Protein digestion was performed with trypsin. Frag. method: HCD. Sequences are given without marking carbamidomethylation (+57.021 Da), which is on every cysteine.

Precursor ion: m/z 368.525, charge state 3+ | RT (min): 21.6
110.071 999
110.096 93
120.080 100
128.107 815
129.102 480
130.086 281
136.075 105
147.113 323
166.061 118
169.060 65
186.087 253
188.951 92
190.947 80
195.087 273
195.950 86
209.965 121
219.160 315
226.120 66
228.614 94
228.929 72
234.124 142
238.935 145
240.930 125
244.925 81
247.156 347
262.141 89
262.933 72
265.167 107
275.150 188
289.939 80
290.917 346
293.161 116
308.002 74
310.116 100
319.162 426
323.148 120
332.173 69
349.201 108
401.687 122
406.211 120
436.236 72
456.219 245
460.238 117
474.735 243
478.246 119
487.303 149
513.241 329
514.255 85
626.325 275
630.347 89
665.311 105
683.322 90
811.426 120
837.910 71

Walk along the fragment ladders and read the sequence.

The neutral mass calculated from the precursor m/z 368.525 and charge 3+ is 1102.553 Da.

y series, read from the C-terminus, starting from water plus a proton (19.018):
y1 147.113: +128.095 = K
y2 262.141: +115.028 = D
y3 319.162: +57.021 = G
y4 456.219: +137.057 = H
y5 513.241: +57.022 = G
y6 626.325: +113.084 = L/I
From the last y ion to the intact peptide (MH+): 477.24 = an open gap

With a proton (1.007) as the starting point, the b ladder from the N-terminus reads:
b(n) 293.161: +292.154 = an open gap
b(n) 478.246: +185.085 = tentatively A + N, or G + Q, order unknown

Putting the steps together: [gap 292.154][gap 185.085]LGHGDK. This is not a full sequence. Read L as L or I.

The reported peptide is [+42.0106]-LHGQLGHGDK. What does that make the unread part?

Gap 292.154 -> [+42.0106]-LH (292.154)
Gap 185.085 -> GQ (185.080)
The whole peptide comes to 1102.552 Da, against 1102.553 measured.

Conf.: 99%
Ion assignments: 147.113 y1 +K | 262.141 y2 +D | 319.162 y3 +G | 456.219 y4 +H | 228.614 y4^2+ | 513.241 y5 +G | 626.325 y6 +L | 406.211 y8^2+ +GQ | 474.735 y9^2+ +H | 293.161 b2 +[+42.0106]-LH | 478.246 b4 +GQ | 129.102 y1-18 | 130.086 y1-17 | 275.150 b2-18 | 332.173 b3-18 | 460.238 b4-18 | 630.347 b6-18 | 128.107 a1 | 265.167 a2 | 186.087 int(GQ) | 195.087 int(HG) | 310.116 int(HGD) | 323.148 int(HGQ) | 110.071 immonium H